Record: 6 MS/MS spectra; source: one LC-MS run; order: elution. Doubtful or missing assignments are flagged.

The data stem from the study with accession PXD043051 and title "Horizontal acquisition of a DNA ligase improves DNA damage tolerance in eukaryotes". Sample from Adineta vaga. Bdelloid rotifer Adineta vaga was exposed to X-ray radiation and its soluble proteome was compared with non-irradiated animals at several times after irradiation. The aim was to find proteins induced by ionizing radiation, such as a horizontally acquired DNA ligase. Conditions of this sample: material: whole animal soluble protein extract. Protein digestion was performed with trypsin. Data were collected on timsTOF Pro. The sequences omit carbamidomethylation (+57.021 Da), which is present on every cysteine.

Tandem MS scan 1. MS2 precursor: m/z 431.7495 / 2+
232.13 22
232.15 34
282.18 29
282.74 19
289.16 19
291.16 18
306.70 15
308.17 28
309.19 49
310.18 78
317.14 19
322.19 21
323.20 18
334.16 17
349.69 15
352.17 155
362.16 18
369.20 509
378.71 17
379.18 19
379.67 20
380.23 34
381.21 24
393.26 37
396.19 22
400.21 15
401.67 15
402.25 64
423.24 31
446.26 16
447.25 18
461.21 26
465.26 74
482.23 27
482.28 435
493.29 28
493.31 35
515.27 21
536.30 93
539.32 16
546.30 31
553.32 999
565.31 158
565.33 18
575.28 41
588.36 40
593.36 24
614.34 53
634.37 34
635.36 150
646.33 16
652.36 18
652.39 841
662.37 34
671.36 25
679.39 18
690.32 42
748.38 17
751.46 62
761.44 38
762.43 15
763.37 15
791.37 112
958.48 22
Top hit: [-17.0265]-QVVALHGR (high)
Mods: cyclisation to pyroglutamate on the N-terminus
Calculated monoisotopic mass: 861.4821 Da
Error: +2.7 ppm
Order not fixed by the main ion series: H6-R8
Peak assignments:
369.20	y3+
482.28	y4+
553.32	y5+
652.39	y6+
751.46	y7+
310.18	b3+
381.21	b4+
352.17	y3-NH3+
465.26	y4-NH3+
536.30	y5-NH3+
635.36	y6-NH3+
282.18	a3+
308.17	internal LHG
322.19	internal ALH

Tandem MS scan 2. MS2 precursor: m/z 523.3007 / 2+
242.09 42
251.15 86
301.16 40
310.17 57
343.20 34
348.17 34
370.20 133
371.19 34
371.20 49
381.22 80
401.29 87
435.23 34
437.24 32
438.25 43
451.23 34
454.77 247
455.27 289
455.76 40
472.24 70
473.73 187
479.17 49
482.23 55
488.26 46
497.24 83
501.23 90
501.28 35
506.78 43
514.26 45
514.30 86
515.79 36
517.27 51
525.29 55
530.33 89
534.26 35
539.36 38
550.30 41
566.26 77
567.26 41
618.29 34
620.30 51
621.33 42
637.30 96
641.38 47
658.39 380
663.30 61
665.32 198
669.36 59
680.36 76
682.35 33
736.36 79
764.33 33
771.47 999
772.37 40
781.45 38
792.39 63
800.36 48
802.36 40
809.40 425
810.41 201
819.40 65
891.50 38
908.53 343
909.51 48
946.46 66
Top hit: HHIQEILR (moderate)
Peak assignments:
401.29	y3+
530.33	y4+
658.39	y5+
771.47	y6+
908.53	y7+
454.77	y7++
891.50	y7-NH3+
370.20	b3-H2O+
371.19	b6-NH3++
Likely co-fragmented peptide: VHEALDAYK, 2+, precursor 523.27. Ions: y3+ 381.22, b5+ 550.30, b6+ 665.32, y6+ 680.36, b7+ 736.36, y7+ 809.40, y8+ 946.46

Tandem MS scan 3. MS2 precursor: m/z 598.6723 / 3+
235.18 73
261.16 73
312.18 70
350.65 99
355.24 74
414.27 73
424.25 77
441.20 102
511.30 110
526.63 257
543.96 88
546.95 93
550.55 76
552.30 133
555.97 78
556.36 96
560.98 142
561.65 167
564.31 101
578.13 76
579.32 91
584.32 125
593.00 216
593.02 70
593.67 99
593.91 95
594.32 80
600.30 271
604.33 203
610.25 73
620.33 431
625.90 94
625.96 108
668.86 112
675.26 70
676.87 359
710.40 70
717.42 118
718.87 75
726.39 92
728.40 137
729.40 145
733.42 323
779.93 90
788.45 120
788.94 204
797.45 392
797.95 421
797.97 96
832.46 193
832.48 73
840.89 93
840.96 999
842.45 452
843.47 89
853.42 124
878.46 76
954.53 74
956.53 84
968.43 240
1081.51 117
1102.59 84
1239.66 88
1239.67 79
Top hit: LSQLIHFINEQRPAK (very high)
Mods: none
Calculated monoisotopic mass: 1792.9948 Da
Error: +0.1 ppm
Order not fixed by the main ion series: F7-I8, E10-P13, A14-K15
Peak assignments:
728.40	y6+
842.45	y7+
1102.59	y9+
1239.66	y10+
620.33	y10++
676.87	y11++
733.42	y12++
797.45	y13++
840.96	y14++
560.98	y14+++
788.94	b13++
710.40	y6-H2O+
424.25	b4-H2O+
779.93	b13-H2O++
593.00	p-NH3+++
511.30	internal LIHF
797.95	y13++ 13C

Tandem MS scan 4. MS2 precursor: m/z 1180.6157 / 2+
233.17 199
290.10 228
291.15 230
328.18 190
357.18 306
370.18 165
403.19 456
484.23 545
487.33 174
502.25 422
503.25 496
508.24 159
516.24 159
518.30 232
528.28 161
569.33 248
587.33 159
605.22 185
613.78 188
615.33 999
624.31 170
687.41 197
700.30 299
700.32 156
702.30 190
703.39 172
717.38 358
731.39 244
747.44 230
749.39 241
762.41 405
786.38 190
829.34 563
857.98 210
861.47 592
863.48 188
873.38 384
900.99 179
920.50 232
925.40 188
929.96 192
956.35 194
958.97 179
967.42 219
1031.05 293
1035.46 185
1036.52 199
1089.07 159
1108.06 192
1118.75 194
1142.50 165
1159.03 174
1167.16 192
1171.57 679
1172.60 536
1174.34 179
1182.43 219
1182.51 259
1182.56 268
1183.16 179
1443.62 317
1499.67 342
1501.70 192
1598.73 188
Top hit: AIDNFSYNLALLHGQTDLLNK (low); else SLFNENHLAQQRVNTYAKAR (very low)
Another sequence also explains some of the peaks.
Peak assignments (best match):
487.33	y4+
703.39	y6+
1031.05	y18++
925.40	b8+

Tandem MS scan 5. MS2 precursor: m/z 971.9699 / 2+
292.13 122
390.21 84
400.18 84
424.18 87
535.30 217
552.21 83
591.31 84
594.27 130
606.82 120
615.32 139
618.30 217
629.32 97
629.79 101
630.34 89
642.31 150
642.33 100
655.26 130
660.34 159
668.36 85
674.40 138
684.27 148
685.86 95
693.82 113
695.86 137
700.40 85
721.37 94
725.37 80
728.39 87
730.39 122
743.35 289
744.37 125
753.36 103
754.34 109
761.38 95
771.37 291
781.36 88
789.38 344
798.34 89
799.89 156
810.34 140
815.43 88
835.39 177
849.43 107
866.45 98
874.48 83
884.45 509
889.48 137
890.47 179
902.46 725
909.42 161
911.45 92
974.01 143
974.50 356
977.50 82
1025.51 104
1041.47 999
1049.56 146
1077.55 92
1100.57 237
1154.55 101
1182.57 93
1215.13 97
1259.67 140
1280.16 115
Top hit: no peptide assigned

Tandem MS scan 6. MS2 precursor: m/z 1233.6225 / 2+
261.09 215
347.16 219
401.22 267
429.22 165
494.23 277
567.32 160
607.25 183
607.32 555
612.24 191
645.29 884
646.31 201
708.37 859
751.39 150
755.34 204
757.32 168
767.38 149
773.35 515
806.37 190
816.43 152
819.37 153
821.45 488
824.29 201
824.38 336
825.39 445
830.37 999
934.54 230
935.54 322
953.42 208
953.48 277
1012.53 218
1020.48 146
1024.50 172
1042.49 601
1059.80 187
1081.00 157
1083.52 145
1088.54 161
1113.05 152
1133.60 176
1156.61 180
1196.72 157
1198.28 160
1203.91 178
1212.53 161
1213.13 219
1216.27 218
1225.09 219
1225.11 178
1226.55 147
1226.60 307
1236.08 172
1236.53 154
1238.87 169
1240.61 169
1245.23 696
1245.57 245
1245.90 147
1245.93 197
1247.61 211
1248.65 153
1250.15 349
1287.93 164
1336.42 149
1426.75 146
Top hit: QMLEETGGPVNFTKLLTLFGDR (moderate)
Peak assignments:
347.16	y3+
494.23	y4+
607.32	y5+
708.37	y6+
821.45	y7+
934.54	y8+
1042.49	b10+
1225.11	p-NH3++